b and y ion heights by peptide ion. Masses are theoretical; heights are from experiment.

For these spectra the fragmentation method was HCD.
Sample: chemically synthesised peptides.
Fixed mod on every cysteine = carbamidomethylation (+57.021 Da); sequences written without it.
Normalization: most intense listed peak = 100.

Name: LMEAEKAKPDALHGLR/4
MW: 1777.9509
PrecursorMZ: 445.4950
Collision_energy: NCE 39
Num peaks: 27
175.119 42 y1
241.645 55 y4 2+
245.132 8 b2
288.203 5 y2
298.187 6 y5 2+
333.706 10 y6 2+
345.224 64 y3
374.174 2 b3
391.219 4 y7 2+
402.575 4 y11 3+
439.746 41 y8 2+
445.212 6 b4
445.589 3 y12 3+
469.269 9 y13 3+
482.283 85 y4
503.793 15 y9 2+
539.312 4 y10 2+
595.367 22 y5
603.359 10 y11 2+
666.405 47 y6
667.881 2 y12 2+
703.399 5 y13 2+
767.920 3 y14 2+
781.432 24 y7
878.484 100 y8
1006.579 11 y9
1077.616 11 y10

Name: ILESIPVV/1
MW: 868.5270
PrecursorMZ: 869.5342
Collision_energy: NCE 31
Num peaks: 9
217.155 12 y2
227.175 56 b2
314.207 100 y3
356.218 11 b3
427.292 4 y4
443.250 20 b4
556.334 12 b5
653.387 8 b6
752.455 12 b7

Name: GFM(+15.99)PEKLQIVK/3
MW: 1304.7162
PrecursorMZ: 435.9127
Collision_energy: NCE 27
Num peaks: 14
147.113 13 y1
205.097 19 b2
246.181 8 y2
352.133 9 b3
359.265 4 y3
364.755 2 y6 2+
429.276 2 y7 2+
477.803 100 y8 2+
487.324 4 y4
551.320 45 y9 2+
600.408 9 y5
728.503 15 y6
857.545 9 y7
954.598 3 y8

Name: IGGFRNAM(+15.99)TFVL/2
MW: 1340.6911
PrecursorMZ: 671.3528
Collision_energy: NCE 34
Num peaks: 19
132.102 21 y1
171.113 34 b2
228.134 10 b3
231.170 85 y2
358.696 11 b7 2+
375.203 1 b4
432.213 66 b8 2+
482.737 63 b9 2+
531.304 13 b5
556.271 6 b10 2+
645.347 14 b6
716.384 35 b7
811.402 4 y7
863.419 66 b8
964.467 100 b9
1111.535 85 b10
1171.593 1 y10
1210.604 8 b11
1228.614 6 y11

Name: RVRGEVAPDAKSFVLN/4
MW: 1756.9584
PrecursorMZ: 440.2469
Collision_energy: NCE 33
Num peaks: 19
133.061 85 y1
246.145 8 y2
299.675 6 b5 2+
349.209 3 b6 2+
384.727 12 b7 2+
393.891 1 b11 3+
422.902 8 b12 3+
433.254 1 b8 2+
471.925 11 b13 3+
490.767 100 b9 2+
492.282 2 y4
504.948 4 b14 3+
526.286 25 b10 2+
590.333 40 b11 2+
633.849 4 b12 2+
707.383 3 b13 2+
756.918 2 b14 2+
768.448 2 b7
1051.564 2 b10